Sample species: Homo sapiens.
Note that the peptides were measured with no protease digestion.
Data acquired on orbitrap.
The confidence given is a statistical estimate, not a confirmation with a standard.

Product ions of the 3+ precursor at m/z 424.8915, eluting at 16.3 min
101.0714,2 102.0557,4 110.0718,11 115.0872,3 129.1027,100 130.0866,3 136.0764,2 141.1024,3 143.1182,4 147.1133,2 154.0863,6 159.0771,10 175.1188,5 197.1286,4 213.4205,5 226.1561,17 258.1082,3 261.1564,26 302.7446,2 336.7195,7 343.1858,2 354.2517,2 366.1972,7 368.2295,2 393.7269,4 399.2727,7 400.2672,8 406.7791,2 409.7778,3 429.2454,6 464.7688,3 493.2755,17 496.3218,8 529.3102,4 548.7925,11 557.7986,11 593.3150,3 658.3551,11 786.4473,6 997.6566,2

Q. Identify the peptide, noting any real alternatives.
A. SAEGAAKEEPKR
Estimated probability: 99%
Close rivals: none close

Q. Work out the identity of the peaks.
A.
m/z 493.28: y9++
m/z 548.79: y10-H2O++
m/z 557.80: y10++
m/z 658.36: y5
m/z 159.08: b2
m/z 400.27: y3
m/z 786.45: y6
m/z 429.25: y7++
m/z 175.12: y1
m/z 393.73: y6++
m/z 529.31: y4
m/z 102.06: imm E
m/z 593.32: y11++
m/z 258.11: int. AEG
m/z 464.77: y8++

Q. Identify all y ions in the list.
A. y1, y3, y4, y5, y6, y7, y8, y9, y10 and y11.

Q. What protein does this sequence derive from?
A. Non-histone chromosomal protein HMG-14 (HMGN1, P05114), residues 8 to 19.